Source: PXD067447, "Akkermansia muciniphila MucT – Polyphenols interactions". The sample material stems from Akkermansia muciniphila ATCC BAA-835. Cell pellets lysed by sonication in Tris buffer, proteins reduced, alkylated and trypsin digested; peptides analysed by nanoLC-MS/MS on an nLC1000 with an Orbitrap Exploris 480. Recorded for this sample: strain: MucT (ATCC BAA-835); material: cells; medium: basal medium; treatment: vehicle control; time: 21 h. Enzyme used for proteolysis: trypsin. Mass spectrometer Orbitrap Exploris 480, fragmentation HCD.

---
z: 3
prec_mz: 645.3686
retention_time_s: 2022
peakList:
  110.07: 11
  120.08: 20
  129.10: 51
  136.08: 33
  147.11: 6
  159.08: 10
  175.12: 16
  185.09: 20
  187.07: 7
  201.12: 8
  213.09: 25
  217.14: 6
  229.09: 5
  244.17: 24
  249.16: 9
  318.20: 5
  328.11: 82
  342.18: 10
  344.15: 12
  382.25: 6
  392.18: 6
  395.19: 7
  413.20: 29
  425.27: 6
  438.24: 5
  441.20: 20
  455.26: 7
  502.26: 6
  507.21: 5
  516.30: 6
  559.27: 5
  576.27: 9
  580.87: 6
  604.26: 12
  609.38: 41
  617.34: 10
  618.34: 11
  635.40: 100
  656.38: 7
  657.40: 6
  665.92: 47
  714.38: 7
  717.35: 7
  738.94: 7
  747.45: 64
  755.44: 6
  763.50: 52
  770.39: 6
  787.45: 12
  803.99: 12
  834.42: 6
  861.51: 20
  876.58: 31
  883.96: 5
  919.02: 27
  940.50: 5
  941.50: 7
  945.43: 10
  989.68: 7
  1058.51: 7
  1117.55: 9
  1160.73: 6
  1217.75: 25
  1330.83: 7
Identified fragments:
m/z 635.40: y5
m/z 328.11: b3
m/z 747.45: y13 2+
m/z 763.50: y6
m/z 665.92: y12 2+
m/z 609.38: y11 2+
m/z 136.08: imm(Y)
m/z 876.58: y7
m/z 413.20: a4
m/z 919.02: y16 2+
m/z 1217.75: y11
m/z 213.09: b2
m/z 185.09: a2
m/z 441.20: b4
m/z 861.51: y15 2+
m/z 175.12: y1
m/z 803.99: y14 2+
m/z 604.26: b5
m/z 344.15: DDI internal
m/z 110.07: imm(H)
m/z 342.18: LGGN internal
m/z 945.43: b9
m/z 576.27: a5
m/z 717.35: b6
m/z 738.94: y13-NH3 2+
m/z 1058.51: b10
m/z 1330.83: y12
m/z 580.87: y10 2+
m/z 392.18: DIY internal
m/z 382.25: y6 2+
m/z 425.27: y3
m/z 1160.73: y10
m/z 229.09: GGN internal
m/z 507.21: DDIY internal
m/z 318.20: y5 2+
Proposed peptide: PDDIYLGGNLIKPLHLR (very strong)
PTMs: none | Molecular formula: C89H144N24O24 | Monoisotopic mass: 1933.0785 Da | Cleavages seen: 13 of 16 | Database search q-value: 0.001 | From protein: Transcription termination factor Rho (rho, B2UR37) | Taxon: Akkermansia muciniphila | Specificity: one end was not made by the enzyme | Order not fixed by the main ion series: G8-N9, P13-L14, H15-L16